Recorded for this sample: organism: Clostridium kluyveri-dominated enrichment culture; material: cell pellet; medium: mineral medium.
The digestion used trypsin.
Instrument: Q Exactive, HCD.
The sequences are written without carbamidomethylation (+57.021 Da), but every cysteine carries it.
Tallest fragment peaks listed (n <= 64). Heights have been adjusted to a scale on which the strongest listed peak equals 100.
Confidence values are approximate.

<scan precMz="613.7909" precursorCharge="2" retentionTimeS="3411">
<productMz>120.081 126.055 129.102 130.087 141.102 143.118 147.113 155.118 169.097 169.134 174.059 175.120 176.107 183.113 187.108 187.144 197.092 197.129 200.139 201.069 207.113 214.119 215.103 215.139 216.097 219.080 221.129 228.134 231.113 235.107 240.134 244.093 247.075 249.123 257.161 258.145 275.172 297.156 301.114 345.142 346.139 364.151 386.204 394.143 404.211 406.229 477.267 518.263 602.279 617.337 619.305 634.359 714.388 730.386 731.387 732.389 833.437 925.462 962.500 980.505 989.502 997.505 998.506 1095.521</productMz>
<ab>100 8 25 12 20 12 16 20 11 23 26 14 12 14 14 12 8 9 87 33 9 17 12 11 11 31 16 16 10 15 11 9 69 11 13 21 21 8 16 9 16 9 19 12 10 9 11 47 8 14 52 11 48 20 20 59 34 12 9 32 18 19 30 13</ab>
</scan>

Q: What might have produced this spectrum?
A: MDFTLTNEQK, almost certain

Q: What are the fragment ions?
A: 120.081 (F immonium) | 247.075 (b2) | 732.389 (y6) | 619.305 (y5) | 518.263 (y4) | 833.437 (y7) | 980.505 (y8) | 219.080 (a2) | 129.102 (y1-H2O) | 275.172 (y2) | 258.145 (y2-NH3) | 386.204 (y3-H2O) | 221.129 (int. FT-CO) | 147.113 (y1) | 346.139 (int. DFT-H2O) | 257.161 (y2-H2O) | 187.144 (int. TL-CO) | 130.087 (y1-NH3) | 394.143 (b3) | 215.139 (int. TL) | 216.097 (int. TN) | 249.123 (int. FT) | 231.113 (int. FT-H2O) | 404.211 (y3) | 364.151 (int. DFT) | 345.142 (int. TNE) | 197.129 (int. TL-H2O) | 962.500 (y8-H2O) | 244.093 (int. NE) | 602.279 (y5-NH3)

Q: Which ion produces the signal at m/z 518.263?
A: The peak at m/z 518.263 is y4: the last 4 residues (NEQK), charge 1+.

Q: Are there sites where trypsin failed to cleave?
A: Count: 0.

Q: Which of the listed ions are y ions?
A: y1, y2, y3, y4, y5, y6, y7 and y8.